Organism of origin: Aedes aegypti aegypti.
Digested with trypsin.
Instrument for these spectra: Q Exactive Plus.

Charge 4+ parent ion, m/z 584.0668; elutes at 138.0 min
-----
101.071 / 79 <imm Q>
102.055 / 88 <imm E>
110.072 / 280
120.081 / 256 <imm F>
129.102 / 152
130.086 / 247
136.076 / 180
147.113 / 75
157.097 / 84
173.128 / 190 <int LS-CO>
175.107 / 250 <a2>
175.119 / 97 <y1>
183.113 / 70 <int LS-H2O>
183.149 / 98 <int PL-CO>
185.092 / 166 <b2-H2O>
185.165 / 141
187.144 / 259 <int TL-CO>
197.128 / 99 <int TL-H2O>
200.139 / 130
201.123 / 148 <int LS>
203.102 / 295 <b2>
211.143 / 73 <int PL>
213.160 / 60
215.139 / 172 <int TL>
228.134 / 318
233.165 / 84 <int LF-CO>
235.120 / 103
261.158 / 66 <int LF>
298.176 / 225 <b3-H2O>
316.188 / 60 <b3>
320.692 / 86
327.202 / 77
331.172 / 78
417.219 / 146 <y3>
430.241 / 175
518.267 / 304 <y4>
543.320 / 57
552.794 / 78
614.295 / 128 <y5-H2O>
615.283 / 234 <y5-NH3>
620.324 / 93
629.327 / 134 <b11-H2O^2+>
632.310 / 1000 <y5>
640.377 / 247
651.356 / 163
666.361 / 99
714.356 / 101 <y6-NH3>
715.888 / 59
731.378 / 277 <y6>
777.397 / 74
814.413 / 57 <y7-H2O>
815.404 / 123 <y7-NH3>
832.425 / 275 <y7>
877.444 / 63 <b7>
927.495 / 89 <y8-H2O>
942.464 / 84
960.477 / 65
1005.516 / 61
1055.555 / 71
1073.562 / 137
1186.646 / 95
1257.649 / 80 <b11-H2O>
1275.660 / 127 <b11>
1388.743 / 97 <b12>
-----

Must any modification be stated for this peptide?
No, there is none to report.

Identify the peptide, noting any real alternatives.
1) TTLFEERPLSTLLTVNTNQR: 99%

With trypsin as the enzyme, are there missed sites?
None.